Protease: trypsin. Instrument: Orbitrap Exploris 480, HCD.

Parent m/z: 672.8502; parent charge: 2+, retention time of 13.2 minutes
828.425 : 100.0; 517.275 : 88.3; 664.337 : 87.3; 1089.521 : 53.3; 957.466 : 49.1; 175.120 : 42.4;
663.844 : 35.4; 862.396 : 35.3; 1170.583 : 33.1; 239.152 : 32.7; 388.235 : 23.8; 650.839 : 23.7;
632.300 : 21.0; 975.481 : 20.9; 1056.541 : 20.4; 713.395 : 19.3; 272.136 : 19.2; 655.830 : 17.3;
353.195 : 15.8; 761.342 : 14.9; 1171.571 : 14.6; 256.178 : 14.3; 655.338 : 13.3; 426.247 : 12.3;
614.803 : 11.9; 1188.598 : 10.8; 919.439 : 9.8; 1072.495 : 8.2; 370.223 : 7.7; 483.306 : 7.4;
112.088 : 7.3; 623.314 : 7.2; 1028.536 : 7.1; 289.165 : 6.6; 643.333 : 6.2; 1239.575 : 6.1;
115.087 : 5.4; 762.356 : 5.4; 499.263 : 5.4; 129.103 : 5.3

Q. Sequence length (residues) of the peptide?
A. A total of 11 residues.

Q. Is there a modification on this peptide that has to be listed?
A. The answer is no.

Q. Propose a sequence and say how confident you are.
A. VRNLTEDEVNR (0.99)

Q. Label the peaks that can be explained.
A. [(112.088, "immonium R-NH3"), (175.120, "y1"), (239.152, "b2-NH3"), (256.178, "b2"), (272.136, "y2-NH3"), (289.165, "y2"), (353.195, "b3-NH3"), (370.223, "b3"), (388.235, "y3"), (483.306, "b4"), (499.263, "y4-H2O"), (517.275, "y4"), (614.803, "y10-NH3^2"), (623.314, "y10^2"), (632.300, "y5"), (663.844, "precursor-H2O^2"), (664.337, "precursor-NH3^2"), (713.395, "b6"), (761.342, "y6"), (828.425, "b7"), (862.396, "y7"), (957.466, "b8"), (975.481, "y8"), (1028.536, "a9"), (1056.541, "b9"), (1072.495, "y9-NH3"), (1089.521, "y9"), (1170.583, "b10")]

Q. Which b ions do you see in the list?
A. b2, b3, b4, b6, b7, b8, b9 and b10.